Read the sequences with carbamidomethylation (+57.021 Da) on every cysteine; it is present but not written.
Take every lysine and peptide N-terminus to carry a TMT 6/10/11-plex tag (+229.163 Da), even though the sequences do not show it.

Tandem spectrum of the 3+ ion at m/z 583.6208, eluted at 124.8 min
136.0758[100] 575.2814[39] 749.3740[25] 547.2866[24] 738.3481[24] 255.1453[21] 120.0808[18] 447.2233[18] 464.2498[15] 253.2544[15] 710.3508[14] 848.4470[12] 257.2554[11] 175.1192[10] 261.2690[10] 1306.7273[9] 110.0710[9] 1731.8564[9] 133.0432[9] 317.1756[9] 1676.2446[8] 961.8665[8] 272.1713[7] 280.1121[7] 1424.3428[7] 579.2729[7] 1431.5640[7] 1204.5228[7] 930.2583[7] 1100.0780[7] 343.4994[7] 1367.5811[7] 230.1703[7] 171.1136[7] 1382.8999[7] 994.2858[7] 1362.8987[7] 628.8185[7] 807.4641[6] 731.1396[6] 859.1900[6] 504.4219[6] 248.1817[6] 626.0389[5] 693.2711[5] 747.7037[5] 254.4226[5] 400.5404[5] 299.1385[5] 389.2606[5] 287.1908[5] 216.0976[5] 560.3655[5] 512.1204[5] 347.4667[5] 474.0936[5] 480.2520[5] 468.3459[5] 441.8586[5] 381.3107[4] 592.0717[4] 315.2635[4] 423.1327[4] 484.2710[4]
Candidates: {"GCQYYVAVCFPR": "99%"}
Modifications: only the fixed ones | Molecular formula: C76[13C]4H118N19[15N]O20S2 | Calculated mass: 1747.8377 Da | Matched intensity: 53% | Source protein: Mytilin L (A0A6B9XNH1) | Location: 41-52 | Measured neutral mass: 1747.841 Da | Stretches of unproven order: A7-V8, C9-F10
Peaks accounted for: 120.0808 [imm. F] | 133.0432 [imm. C(cam)] | 136.0758 [imm. Y] | 171.1136 [int VA] | 175.1192 [y1] | 230.1703 [tag ion] | 255.1453 [y2-NH3] | 272.1713 [y2] | 287.1908 [b1] | 447.2233 [b2] | 547.2866 [a3] | 575.2814 [b3] | 579.2729 [y4] | 710.3508 [a4] | 738.3481 [b4] | 749.3740 [y6] | 848.4470 [y7]

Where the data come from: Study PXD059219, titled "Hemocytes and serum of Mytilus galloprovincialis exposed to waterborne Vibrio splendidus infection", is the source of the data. The analysed material came from Mytilus galloprovincialis. Conditions of this sample: run type: fraction series; material: hemocytes; tmt mix: 5 control and 5 Vibrio splendidus infected pools; fraction: high pH fraction 6. The protein sample was treated with trypsin for digestion. Analysis was carried out on LTQ Orbitrap Elite.